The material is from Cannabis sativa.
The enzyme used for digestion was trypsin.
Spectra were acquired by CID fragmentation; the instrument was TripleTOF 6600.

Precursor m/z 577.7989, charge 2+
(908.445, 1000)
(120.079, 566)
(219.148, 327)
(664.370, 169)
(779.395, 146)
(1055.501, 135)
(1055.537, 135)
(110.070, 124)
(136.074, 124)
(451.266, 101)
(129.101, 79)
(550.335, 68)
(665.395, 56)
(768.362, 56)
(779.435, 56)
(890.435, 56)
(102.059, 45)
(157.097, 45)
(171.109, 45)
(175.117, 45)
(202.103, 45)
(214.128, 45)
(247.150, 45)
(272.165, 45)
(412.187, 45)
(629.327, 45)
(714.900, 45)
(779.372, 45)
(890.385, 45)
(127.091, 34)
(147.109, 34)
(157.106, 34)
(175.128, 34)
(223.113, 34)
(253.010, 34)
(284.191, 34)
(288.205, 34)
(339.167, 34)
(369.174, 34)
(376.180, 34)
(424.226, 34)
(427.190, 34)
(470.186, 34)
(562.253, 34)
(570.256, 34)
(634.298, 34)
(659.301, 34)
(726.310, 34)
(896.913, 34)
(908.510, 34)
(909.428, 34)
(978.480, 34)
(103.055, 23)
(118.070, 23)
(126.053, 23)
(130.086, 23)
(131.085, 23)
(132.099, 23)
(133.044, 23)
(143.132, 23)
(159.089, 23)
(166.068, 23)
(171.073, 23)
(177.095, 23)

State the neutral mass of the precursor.
The neutral mass is 1153.583 Da, from (m/z − 1.00728) × 2.

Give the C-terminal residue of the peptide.
Arginine, written R.

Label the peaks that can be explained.
ion	m/z
y1 +R	175.117
y2 +I	288.205
y3 +Y	451.266
y4 +V	550.335
y5 +N	664.370
y6 +D	779.395
y7 +E	908.445
y8 +F	1055.501
b3 +VFE	376.180
y1-H2O	157.106
y7-H2O	890.435
a2	219.148
imm(F)	120.079
imm(Y)	136.074

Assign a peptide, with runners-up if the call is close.
VFEDNVYIR
Posterior probability: 99%

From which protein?
4-hydroxy-4-methyl-2-oxoglutarate aldolase (G4B88_005180, A0A7J6EP64), residues 115 to 123; number of other genes with the same peptide: 4.

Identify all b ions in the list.
b3.

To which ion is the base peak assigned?
The peak at m/z 908.445 is y7: the last 7 residues (EDNVYIR), charge 1+.

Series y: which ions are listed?
y1, y2, y3, y4, y5, y6, y7 and y8.